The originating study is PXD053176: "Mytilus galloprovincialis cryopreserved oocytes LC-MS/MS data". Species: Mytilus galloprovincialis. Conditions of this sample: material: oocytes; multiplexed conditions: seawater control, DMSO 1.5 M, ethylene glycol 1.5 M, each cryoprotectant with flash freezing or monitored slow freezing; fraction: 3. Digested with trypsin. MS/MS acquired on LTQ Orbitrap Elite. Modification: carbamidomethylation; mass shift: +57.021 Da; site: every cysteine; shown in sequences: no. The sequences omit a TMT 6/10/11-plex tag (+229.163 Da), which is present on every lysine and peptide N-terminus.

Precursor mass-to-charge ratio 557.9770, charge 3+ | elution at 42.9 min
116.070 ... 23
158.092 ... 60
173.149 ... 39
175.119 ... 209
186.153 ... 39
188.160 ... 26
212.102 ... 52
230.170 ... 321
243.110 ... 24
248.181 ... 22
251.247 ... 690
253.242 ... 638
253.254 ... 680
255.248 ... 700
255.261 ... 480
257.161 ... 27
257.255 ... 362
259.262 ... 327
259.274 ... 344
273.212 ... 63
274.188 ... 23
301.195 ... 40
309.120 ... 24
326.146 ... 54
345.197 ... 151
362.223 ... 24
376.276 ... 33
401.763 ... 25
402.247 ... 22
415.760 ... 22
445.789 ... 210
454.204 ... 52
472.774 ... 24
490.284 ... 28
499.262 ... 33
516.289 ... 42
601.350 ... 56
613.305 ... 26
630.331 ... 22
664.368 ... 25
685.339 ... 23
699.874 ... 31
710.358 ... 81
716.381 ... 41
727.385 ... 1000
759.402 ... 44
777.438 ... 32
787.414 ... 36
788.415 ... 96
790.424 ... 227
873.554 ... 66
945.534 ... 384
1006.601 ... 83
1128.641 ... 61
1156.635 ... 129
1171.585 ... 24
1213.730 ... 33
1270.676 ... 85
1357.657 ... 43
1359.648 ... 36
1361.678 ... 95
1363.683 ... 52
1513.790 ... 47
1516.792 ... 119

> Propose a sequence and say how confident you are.
DQKDPNNQVR (very strong)

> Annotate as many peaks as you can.
y6+ = 727.39 | b4+ = 945.53 | tag ion = 230.17 | y1+ = 175.12 | b1+ = 345.20 | b6+ = 1156.64 | b7+ = 1270.68 | y6-NH3+ = 710.36 | a6+ = 1128.64 | y1-NH3+ = 158.09 | internal QKD = 601.35 | internal PNN = 326.15 | internal PNNQ = 454.20 | y4+ = 516.29 | y4-NH3+ = 499.26 | b8++ = 699.87 | y2-NH3+ = 257.16 | y5-NH3+ = 613.31 | y9++ = 664.37 | y2+ = 274.19 | b3++ = 415.76 | y3+ = 402.25 | y5+ = 630.33

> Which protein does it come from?
Uncharacterized protein (MGAL_10B013248, A0A8B6HHL6), residues 283 to 292; the same sequence is also encoded elsewhere (other genes: 1).

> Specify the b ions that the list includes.
b1, b3, b4, b6, b7 and b8.

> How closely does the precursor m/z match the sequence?
Since the calculated m/z is 557.9775, the error works out to -0.8 ppm.